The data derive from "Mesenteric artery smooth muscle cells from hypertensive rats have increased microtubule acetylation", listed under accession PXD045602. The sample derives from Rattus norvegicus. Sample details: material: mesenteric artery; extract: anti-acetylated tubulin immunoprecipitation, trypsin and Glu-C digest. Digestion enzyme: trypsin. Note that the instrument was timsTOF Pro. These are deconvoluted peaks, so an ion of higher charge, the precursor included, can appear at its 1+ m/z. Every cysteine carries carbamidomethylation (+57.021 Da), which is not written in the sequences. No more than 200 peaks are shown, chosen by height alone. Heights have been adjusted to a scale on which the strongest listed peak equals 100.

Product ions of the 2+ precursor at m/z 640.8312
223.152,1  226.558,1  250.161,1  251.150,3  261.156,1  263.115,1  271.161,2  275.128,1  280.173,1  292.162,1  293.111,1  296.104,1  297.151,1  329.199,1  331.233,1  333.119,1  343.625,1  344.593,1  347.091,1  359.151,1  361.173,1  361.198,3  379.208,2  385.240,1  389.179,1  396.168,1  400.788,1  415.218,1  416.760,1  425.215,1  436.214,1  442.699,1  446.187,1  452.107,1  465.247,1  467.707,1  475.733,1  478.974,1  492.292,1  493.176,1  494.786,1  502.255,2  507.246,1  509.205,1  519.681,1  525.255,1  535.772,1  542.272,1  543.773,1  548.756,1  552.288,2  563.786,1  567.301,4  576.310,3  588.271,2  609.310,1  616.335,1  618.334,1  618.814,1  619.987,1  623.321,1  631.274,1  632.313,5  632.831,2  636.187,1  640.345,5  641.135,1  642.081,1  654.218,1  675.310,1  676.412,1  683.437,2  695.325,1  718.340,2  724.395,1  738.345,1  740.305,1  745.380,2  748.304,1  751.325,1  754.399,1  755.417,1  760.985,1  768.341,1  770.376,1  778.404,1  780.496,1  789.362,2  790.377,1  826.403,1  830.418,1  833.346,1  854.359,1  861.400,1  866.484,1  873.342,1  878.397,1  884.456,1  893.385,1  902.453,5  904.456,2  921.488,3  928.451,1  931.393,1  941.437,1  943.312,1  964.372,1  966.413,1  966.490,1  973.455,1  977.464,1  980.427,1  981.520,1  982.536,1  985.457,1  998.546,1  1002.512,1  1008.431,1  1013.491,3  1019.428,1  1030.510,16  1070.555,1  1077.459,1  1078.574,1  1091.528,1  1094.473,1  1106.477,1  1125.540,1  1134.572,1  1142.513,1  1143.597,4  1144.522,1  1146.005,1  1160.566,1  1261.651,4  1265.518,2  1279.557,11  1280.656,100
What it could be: {"HLQLAIRGDEE": "near certain"}
Elemental formula: C54H89N17O19
Calculated mass: 1279.6521 Da
Precursor error: -3.3 ppm
Share of listed intensity explained: 54%
Order not shown by the fragments: G8-E10
Peak assignments: {"223.152": "a2", "251.150": "b2", "361.198": "b3-H2O", "379.208": "b3", "416.760": "b7(2+)", "492.292": "b4", "507.246": "y9-NH3(2+)", "563.786": "y10-NH3(2+)", "567.301": "b10(2+)", "632.313": "prec-NH3(2+)", "676.412": "b6", "718.340": "y6", "789.362": "y7", "884.456": "y8-H2O", "902.453": "y8", "1013.491": "y9-NH3", "1030.510": "y9", "1143.597": "y10", "1280.656": "prec"}